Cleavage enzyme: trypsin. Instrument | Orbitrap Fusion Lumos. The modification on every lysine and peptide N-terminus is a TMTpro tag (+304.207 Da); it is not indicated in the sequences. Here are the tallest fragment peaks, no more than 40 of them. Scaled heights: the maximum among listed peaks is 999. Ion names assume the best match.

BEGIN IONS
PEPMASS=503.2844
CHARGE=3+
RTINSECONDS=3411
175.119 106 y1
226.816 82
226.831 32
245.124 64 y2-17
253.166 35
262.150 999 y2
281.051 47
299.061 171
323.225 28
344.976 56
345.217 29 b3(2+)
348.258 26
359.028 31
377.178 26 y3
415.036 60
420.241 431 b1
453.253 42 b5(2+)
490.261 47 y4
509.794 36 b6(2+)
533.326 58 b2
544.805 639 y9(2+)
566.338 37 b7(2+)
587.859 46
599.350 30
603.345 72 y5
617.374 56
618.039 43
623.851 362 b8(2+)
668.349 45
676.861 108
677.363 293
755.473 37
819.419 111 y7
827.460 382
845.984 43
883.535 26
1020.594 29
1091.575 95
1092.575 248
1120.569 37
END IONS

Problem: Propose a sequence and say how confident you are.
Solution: DLRSELLDSR
Match confidence: high